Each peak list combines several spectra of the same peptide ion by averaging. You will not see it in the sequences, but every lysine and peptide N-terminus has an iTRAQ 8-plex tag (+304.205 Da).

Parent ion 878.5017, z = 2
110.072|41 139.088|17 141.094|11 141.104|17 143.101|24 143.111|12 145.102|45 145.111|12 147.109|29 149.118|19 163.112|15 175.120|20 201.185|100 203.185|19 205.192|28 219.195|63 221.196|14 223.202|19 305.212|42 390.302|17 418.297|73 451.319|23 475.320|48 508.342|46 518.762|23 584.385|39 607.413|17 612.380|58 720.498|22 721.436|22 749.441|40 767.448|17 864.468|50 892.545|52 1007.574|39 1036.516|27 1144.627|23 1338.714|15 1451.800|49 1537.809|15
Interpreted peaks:
m/z 418.297: b1
m/z 612.380: b3
m/z 892.545: y6
m/z 864.468: b5
m/z 475.320: b2
m/z 508.342: y2
m/z 305.212: tag ion
m/z 110.072: imm H
m/z 749.441: b4
m/z 1007.574: y7
m/z 584.385: a3
m/z 1036.516: b7
m/z 451.319: y1
m/z 518.762: b7++
m/z 1144.627: y8
m/z 720.498: y4
m/z 721.436: a4
m/z 390.302: a1
m/z 607.413: y3
m/z 1338.714: y10
Match: IGHHN(+0.98)GDIVGK [confident, 99%]
Mods: deamidation on N5 | Elemental formula: C63[13C]14H126N22[15N]2O22 | Bond coverage: 9 of 10 | Taxon: Escherichia coli

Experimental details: The sample material stems from Escherichia coli. Tandem mass spectra were obtained by HCD.